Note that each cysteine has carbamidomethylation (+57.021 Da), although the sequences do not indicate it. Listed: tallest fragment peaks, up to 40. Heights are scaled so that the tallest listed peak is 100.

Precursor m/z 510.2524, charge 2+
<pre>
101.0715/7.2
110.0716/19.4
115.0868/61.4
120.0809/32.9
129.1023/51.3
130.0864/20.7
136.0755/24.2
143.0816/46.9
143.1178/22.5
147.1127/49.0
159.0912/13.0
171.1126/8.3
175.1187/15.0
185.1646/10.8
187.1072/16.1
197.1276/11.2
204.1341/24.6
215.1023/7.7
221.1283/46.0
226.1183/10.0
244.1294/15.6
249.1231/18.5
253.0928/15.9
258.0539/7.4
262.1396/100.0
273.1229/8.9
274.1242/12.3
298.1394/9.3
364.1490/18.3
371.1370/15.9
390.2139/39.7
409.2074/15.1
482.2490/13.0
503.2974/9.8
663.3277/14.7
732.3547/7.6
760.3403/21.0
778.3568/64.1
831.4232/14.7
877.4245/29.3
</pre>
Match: AAVS[+27.9949]CLWGK, very likely
Modifications: formylation on S4 | Formula: C45H70N12O13S | Precursor mass error: -0.3 ppm | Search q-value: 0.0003 | Residues whose order the peaks leave open: none
Marked peaks: y1 (147.1127); y2 (204.1341); y3 (390.2139); y4 (503.2974); y5 (663.3277); y6 (778.3568); y7 (877.4245); b2 (143.0816); y1-H2O (129.1023); y1-NH3 (130.0864); y2-NH3 (187.1072); y6-H2O (760.3403); a2 (115.0868); int(AV-CO) (143.1178); int(AV) (171.1126); int(VS[+27.9949]) (215.1023); int(CL) (274.1242); Imm-W (159.0912)

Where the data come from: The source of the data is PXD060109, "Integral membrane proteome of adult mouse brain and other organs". Taxon: Mus musculus. The sample: genotype: wild type; material: heart; extract: integral membrane fraction (carbonate-extracted); time: adult. enzyme=trypsin.